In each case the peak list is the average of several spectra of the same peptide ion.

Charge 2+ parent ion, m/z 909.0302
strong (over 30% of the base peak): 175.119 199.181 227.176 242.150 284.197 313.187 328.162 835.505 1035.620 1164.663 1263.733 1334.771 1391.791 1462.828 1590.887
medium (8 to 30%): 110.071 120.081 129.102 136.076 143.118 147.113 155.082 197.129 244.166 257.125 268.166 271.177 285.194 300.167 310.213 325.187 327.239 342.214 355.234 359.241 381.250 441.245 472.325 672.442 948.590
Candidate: LLGAAGAVESIYSILALR
Confidence in the match: very high
Bonds covered: 14 of 17 | Protein match: 3-oxoacyl-[acyl-carrier-protein] synthase 2 (fabF, P0AAI5) | Taxon: Escherichia coli
Fragment annotation: y1+ at 175.119, y3+ at 359.241, y4+ at 472.325, y6+ at 672.442, y7+ at 835.505, y8+ at 948.590, y9+ at 1035.620, y10+ at 1164.663, y11+ at 1263.733, y12+ at 1334.771, y13+ at 1391.791, y14+ at 1462.828, y16+ at 1590.887, b2+ at 227.176, b3+ at 284.197, b4+ at 355.234, y2-NH3+ at 271.177, y3-NH3+ at 342.214, a2+ at 199.181, a4+ at 327.239, int. LGA at 242.150, int. GAAG at 257.125, int. LGAA at 313.187, Y immonium at 136.076

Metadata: Sample species: Escherichia coli. These are HCD spectra.